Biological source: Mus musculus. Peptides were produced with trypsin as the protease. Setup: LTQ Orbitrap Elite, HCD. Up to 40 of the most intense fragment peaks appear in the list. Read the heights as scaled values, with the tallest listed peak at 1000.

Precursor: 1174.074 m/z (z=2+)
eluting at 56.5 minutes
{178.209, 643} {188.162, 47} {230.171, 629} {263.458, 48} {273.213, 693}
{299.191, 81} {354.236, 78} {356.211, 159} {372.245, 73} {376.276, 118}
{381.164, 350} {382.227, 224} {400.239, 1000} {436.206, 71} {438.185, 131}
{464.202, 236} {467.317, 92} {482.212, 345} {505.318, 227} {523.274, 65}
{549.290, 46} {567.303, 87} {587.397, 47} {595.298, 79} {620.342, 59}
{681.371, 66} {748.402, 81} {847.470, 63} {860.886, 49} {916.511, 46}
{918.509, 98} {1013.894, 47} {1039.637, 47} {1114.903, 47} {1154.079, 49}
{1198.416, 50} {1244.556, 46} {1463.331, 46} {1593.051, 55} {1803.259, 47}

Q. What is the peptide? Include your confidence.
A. [TMT6plex]-C[Trioxidation]TLADDAAYEVAVQDEK[TMT6plex] (fairly high, 90%)

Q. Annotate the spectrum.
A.
intact tag: 230.171
b1: 381.164
b2: 482.212
b2-H2O: 464.202
y2: 505.318
y1: 376.276
y6: 918.509
a3: 567.303
y4: 748.402
b3: 595.298
y5: 847.470
y3: 620.342

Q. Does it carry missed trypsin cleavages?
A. Zero.

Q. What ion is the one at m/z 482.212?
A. The annotation at m/z 482.212 is b2, which stands for the first 2 residues (CT), charge 1+.

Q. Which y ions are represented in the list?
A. y1, y2, y3, y4, y5 and y6.

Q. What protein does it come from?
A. Myosin-binding protein C, fast-type (Mybpc2, Q5XKE0), residues 313 to 329.